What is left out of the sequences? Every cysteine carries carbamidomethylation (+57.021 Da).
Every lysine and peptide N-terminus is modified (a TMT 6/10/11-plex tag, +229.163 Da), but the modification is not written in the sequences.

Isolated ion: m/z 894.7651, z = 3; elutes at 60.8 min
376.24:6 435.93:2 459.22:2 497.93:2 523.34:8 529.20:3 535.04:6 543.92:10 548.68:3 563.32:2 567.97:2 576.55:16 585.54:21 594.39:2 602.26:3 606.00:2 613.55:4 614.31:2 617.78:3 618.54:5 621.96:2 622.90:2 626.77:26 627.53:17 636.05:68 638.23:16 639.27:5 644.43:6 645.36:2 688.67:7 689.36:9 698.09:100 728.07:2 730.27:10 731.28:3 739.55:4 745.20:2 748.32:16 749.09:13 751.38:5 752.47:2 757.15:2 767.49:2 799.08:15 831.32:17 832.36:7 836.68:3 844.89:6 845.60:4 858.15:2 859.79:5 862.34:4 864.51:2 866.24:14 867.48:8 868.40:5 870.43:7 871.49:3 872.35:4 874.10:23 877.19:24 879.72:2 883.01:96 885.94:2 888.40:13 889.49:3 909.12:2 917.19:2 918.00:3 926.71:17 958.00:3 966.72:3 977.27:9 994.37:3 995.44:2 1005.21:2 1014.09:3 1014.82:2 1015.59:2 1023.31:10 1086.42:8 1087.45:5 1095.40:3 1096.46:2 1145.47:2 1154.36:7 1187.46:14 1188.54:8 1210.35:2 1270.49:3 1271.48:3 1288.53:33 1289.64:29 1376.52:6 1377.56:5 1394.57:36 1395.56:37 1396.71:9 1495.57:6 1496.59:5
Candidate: EENQTGPTTTPSDTQDLDM[Oxidation]K
Estimated probability: 99%
Competing matches: none
Calculated mass: 2681.2744 Da
Intensity explained: 58%
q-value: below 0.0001
From protein: Paralemmin-1 (Palm, Q9Z0P4)
Position in protein: 354-373
Measured neutral mass: 2681.273 Da
Identified fragments: 376.24 y1, 523.34 y2, 638.23 y3, 751.38 y4, 866.24 y5, 994.37 y6, 1095.40 y7, 1394.57 y10, 698.09 y10^2+, 1495.57 y11, 748.32 y11^2+, 799.08 y12^2+, 926.71 y15^2+, 602.26 b3, 730.27 b4, 831.32 b5, 888.40 b6, 1086.42 b8, 543.92 b8^2+, 1187.46 b9, 1288.53 b10, 844.89 b14^2+, 1023.31 b17^2+, 870.43 b6-H2O, 1270.49 b10-H2O, 1271.48 b10-NH3, 636.05 b10-H2O^2+, 977.27 y16^2+ or y6-NH3, 639.27 y3 13C, 731.28 b4 13C, 752.47 y4 13C, 832.36 b5 13C, 871.49 b6-H2O 13C, 889.49 b6 13C, 995.44 y6 13C, 1087.45 b8 13C, 1096.46 y7 13C, 1188.54 b9 13C, 1289.64 b10 13C, 1395.56 y10 13C, 1496.59 y11 13C

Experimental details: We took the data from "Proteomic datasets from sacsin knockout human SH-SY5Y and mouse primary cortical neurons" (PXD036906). The sample originates from Mus musculus. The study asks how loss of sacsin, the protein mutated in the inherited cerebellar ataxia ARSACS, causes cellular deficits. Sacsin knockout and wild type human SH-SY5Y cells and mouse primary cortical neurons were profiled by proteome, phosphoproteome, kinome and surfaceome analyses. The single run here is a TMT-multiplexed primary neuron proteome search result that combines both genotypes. For digestion, trypsin was used. Fragmentation technique: CID. Fragment tolerance: 0.5 m/z.